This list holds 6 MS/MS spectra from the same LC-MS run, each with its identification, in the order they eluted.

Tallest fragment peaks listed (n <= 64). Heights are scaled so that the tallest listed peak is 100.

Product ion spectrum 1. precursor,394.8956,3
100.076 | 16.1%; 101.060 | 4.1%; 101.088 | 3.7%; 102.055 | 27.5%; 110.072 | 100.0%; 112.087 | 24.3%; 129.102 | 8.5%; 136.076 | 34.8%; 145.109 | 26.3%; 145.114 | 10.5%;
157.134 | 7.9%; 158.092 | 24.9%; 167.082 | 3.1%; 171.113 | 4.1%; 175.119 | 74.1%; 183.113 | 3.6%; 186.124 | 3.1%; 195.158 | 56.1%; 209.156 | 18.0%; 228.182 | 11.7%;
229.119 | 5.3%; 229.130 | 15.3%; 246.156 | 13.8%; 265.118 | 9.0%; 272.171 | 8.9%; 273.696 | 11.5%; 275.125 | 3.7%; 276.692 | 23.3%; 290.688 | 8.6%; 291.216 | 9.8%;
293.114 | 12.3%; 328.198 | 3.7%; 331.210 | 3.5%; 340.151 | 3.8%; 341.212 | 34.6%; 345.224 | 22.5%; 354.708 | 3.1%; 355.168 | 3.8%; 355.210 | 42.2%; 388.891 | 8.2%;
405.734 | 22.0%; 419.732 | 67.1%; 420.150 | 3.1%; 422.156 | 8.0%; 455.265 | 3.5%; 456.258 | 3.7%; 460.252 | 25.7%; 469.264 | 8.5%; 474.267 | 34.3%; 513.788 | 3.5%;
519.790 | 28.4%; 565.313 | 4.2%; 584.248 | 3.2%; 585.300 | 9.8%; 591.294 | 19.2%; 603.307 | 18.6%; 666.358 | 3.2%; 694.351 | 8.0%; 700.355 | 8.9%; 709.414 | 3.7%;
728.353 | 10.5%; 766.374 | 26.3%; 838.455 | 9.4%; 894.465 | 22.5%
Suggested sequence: [iTRAQ4plex]-K[iTRAQ4plex]YEEVAR
P(correct): 0.99
Next best: none
Mods: an iTRAQ 4-plex tag on the N-terminus and an iTRAQ 4-plex tag on K1; Chemical formula: C47[13C]6H87N13[15N]2O15; Cleavages seen: 6 of 6; Order not fixed by the main ion series: none
Matched peaks: y1 at 175.119, b4^2 at 419.732, b3^2 at 355.210, imm(Y) at 136.076, y4 at 474.267, imm(E) at 102.055, intact tag at 145.109, y6 at 766.374, y1-17 at 158.092, imm(R-17) at 112.087, y3 at 345.224, y5 at 603.307, b1^2 at 209.156, y2-17 at 229.130, y2 at 246.156, internal-YE at 293.114, y5-18 at 585.300, b4 at 838.455, internal-YE-28 at 265.118, b2^2 at 290.688, b5^2 at 469.264, p-18^3 at 388.891, internal-YEE at 422.156, internal-EV at 229.119, internal-VA at 171.113, y3-17 at 328.198, b3 at 709.414, y4-18 at 456.258

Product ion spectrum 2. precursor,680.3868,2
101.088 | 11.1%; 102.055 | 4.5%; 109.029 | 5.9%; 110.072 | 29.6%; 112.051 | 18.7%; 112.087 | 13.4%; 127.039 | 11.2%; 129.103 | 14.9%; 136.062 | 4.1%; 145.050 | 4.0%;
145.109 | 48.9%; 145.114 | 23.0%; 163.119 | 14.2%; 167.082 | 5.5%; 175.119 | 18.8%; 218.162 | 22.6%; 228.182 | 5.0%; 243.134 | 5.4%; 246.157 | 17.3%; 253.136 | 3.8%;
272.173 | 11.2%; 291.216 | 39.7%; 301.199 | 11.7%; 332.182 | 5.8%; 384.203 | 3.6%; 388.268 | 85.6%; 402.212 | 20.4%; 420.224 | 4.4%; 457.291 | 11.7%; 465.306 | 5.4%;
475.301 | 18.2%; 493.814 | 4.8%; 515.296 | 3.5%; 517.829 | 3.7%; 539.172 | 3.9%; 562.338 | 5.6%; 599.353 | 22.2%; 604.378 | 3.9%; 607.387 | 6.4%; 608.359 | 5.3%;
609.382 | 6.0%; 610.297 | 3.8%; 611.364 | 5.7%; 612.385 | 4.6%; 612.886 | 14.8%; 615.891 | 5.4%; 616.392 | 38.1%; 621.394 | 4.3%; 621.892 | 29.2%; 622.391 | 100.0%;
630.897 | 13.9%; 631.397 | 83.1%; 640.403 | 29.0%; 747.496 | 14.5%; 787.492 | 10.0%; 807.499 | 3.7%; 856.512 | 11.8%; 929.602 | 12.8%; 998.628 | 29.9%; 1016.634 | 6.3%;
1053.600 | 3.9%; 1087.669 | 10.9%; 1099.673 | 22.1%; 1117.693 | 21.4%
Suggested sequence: [iTRAQ4plex]-TSS[Phospho]IK[iTRAQ4plex]SPK[iTRAQ4plex]
P(correct): 0.90
Next best: [iTRAQ4plex]-TS[Phospho]SIK[iTRAQ4plex]SPK[iTRAQ4plex] 0.05
Mods: an iTRAQ 4-plex tag on the N-terminus, phosphorylation on S3, an iTRAQ 4-plex tag on K5 and an iTRAQ 4-plex tag on K8; Chemical formula: C48[13C]9H103N13[15N]3O19P; Cleavages seen: 5 of 7; Order not fixed by the main ion series: S2-I4
Matched peaks for the first candidate: y2 at 388.268, p-98^2 at 631.397, intact tag at 145.109, y1 at 291.216, a1 at 218.162, b3-98 at 402.212, y3 at 475.301, b1 at 246.157, y4 at 747.496, y6-98 at 929.602, y3-18 at 457.291, b5-98 at 787.492, y7-98 at 1016.634, y6-98^2 at 465.306, b4-98 at 515.296

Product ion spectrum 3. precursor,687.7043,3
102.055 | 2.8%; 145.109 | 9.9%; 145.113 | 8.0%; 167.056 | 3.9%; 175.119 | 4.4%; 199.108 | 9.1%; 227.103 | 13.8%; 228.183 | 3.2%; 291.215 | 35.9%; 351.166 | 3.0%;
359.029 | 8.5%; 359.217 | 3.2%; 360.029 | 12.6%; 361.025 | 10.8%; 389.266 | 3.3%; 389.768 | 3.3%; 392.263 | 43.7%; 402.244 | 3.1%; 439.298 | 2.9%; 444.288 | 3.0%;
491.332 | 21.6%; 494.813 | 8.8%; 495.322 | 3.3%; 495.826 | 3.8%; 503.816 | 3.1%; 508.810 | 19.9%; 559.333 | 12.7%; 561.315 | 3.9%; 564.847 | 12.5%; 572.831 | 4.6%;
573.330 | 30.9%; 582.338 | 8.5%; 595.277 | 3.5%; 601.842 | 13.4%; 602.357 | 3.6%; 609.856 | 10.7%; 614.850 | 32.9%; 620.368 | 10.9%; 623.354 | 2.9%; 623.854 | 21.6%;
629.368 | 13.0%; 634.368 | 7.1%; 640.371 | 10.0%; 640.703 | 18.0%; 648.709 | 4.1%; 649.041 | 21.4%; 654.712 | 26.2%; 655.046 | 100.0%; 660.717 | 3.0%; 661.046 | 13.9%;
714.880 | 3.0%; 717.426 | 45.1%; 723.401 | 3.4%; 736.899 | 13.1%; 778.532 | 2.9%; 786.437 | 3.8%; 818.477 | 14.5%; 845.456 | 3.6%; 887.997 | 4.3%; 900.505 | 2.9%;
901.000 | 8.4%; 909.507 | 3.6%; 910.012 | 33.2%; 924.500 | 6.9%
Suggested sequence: [iTRAQ4plex]-K[iTRAQ4plex]ES[Phospho]K[iTRAQ4plex]EETPEVTK[iTRAQ4plex]
P(correct): 0.98
Next best: none
Mods: an iTRAQ 4-plex tag on the N-terminus, an iTRAQ 4-plex tag on K1, phosphorylation on S3, an iTRAQ 4-plex tag on K4 and an iTRAQ 4-plex tag on K12; Chemical formula: C75[13C]12H150N19[15N]4O31P; Cleavages seen: 6 of 11; Order not fixed by the main ion series: K1-E6
Matched peaks: p-98^3 at 655.046, y5 at 717.426, y2 at 392.263, y1 at 291.215, b6-98^2 at 573.330, y3 at 491.332, b7-98^2 at 623.854, b5-98^2 at 508.810, y6 at 818.477, internal-PE at 227.103, b9-98^2 at 736.899, y4 at 620.368, intact tag at 145.109, internal-TP at 199.108, b10-98^2 at 786.437, y4-18 at 602.357, y5^2 at 359.217, internal-K[iTRAQ4plex]E at 402.244, b4-98^2 at 444.288, imm(E) at 102.055

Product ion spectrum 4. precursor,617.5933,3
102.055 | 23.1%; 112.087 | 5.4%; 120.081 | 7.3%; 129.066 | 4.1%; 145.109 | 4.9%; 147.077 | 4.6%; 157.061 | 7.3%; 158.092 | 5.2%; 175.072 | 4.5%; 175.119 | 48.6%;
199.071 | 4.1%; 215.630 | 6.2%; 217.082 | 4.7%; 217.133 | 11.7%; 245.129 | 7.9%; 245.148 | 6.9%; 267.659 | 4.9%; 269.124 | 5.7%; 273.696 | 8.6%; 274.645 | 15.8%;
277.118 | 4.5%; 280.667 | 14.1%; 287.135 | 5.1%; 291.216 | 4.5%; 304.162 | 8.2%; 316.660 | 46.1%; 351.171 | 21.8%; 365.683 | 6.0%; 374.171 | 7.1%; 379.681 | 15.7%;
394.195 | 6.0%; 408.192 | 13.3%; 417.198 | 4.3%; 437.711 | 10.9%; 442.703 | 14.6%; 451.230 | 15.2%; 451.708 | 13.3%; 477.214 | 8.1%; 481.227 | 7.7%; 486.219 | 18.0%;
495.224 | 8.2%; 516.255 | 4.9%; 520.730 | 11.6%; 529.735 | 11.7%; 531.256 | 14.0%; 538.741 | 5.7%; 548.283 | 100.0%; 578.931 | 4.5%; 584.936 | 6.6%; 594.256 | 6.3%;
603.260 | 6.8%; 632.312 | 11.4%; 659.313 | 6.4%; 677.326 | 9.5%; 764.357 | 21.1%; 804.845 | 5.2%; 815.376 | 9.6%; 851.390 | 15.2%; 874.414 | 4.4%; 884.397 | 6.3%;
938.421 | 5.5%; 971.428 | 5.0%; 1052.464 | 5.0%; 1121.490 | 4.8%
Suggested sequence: [iTRAQ4plex]-ERSDS[Phospho]GGSSSEPFER
P(correct): 0.99
Next best: none
Mods: an iTRAQ 4-plex tag on the N-terminus and phosphorylation on S5; Chemical formula: C68[13C]3H112N22[15N]O33P; Cleavages seen: 11 of 14; Order not fixed by the main ion series: E1-R2, S3-D4
Matched peaks: y4 at 548.283, y1 at 175.119, b4^2 at 316.660, imm(E) at 102.055, b5-98^2 at 351.171, y6 at 764.357, y4^2 at 274.645, b6-98^2 at 379.681, y3 at 451.230, y7 at 851.390, y4-17 at 531.256, b7-98^2 at 408.192, b8-98^2 at 451.708, internal-PF-28 at 217.133, b4 at 632.312, b7-98 at 815.376, y5 at 677.326, y2 at 304.162, b9-98^2 at 495.224, internal-PF at 245.129, imm(F) at 120.081, internal-SS-18 at 157.061, y6-17^2 at 374.171, b11-98^2 at 603.260, p-98^3 at 584.936, y5-18 at 659.313, b2^2 at 215.630, b10-98^2 at 538.741, y8 at 938.421, imm(R-17) at 112.087, y1-17 at 158.092, y2-17 at 287.135, y10 at 1052.464, intact tag at 145.109, y11-98 at 1121.490, internal-SE at 217.082, internal-SS-28 at 147.077, internal-SS at 175.072, internal-FE at 277.118, y7-18^2 at 417.198, internal-SE-18 at 199.071

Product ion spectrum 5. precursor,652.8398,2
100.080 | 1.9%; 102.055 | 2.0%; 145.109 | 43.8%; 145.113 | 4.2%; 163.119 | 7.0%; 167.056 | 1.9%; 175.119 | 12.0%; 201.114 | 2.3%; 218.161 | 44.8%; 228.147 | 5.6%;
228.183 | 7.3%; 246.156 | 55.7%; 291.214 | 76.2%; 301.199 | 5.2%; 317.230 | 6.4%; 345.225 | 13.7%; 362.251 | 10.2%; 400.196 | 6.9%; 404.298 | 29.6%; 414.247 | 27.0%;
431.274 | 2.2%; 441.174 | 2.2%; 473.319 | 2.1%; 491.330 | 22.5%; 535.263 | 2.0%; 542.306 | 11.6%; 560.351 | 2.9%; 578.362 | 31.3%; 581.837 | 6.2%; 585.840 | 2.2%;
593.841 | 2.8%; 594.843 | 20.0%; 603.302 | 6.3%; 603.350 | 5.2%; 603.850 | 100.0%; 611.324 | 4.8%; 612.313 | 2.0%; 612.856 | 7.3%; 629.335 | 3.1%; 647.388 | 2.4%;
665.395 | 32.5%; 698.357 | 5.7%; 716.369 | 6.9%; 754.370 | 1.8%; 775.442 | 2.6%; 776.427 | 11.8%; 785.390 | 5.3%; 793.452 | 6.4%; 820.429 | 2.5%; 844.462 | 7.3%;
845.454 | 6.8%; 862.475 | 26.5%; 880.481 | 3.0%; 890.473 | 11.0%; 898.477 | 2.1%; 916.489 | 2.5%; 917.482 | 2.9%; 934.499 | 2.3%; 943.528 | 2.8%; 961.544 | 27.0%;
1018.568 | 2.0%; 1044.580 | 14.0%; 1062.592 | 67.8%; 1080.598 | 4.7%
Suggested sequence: [iTRAQ4plex]-TVS[Phospho]QSSSLK[iTRAQ4plex]
P(correct): 0.99
Next best: none
Mods: an iTRAQ 4-plex tag on the N-terminus, phosphorylation on S3 and an iTRAQ 4-plex tag on K9; Chemical formula: C46[13C]6H94N13[15N]2O21P; Cleavages seen: 8 of 8; Order not fixed by the main ion series: none
Matched peaks: p-98^2 at 603.850, y1 at 291.214, b1 at 246.156, a1 at 218.161, intact tag at 145.109, y5 at 665.395, y4 at 578.362, y2 at 404.298, y8-98 at 961.544, b3-98 at 414.247, y7-98 at 862.475, y3 at 491.330, b2 at 345.225, y6-17 at 776.427, b4-98 at 542.306, b6-98 at 716.369, a2 at 317.230, y6 at 793.452, b5-98 at 629.335, y4-18 at 560.351, y6-18 at 775.442, b8-98 at 916.489, y5-18 at 647.388, y3-18 at 473.319

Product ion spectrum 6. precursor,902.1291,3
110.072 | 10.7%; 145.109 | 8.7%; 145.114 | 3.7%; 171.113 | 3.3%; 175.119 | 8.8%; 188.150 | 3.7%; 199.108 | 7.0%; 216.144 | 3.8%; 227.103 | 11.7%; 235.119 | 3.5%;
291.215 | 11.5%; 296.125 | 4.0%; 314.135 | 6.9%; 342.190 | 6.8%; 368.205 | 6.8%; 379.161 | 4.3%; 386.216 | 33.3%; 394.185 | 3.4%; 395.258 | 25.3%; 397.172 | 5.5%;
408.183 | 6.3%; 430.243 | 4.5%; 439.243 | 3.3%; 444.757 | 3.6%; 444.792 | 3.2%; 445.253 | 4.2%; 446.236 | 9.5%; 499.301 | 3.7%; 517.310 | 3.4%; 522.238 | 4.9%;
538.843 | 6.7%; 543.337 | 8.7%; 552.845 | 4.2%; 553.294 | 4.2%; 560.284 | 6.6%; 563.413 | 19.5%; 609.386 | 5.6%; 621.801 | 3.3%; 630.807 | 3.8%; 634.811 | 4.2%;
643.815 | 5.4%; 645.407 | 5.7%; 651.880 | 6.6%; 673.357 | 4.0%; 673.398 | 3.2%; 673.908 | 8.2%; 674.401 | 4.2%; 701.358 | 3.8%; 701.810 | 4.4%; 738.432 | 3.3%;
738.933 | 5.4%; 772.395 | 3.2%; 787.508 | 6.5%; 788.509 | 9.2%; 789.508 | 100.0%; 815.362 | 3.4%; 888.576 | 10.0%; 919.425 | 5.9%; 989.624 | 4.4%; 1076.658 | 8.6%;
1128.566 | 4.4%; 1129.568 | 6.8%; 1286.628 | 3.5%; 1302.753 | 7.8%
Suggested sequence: [iTRAQ4plex]-ATS[Phospho]PPHLDGTSNPESTVPEK[iTRAQ4plex]K[iTRAQ4plex]
P(correct): 0.90
Next best: [iTRAQ4plex]-AT[Phospho]SPPHLDGTSNPESTVPEK[iTRAQ4plex]K[iTRAQ4plex] 0.10
Mods: an iTRAQ 4-plex tag on the N-terminus, phosphorylation on S3, an iTRAQ 4-plex tag on K20 and an iTRAQ 4-plex tag on K21; Chemical formula: C105[13C]9H187N29[15N]3O41P; Cleavages seen: 10 of 20; Order not fixed by the main ion series: T2-H6, L7-D8, G9-N12, P13-E14, P18-E19
Matched peaks for the first candidate: y4 at 789.508, b3-98 at 386.216, y4^2 at 395.258, y2 at 563.413, internal-PE at 227.103, y1 at 291.215, imm(H) at 110.072, y5 at 888.576, intact tag at 145.109, y7 at 1076.658, y9 at 1302.753, internal-PE-28 at 199.108, internal-PES at 314.135, internal-PPHLD at 560.284, y9^2 at 651.880, b6^2 at 408.183, b8^2 at 522.238, y6 at 989.624, b12^2 at 701.810, internal-PPHL at 445.253, internal-PES-18 at 296.125, b1 at 216.144, internal-PEK[iTRAQ4plex] at 499.301, a1 at 188.150, internal-PH at 235.119, b6 at 815.362, y5^2 at 444.792

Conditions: In terms of species, the sample is from Mus musculus. Sample conditions: material: primary astrocytes; extract: singly phosphorylated peptides; fraction: 2. The digestion used trypsin. Note that the instrument was Q Exactive.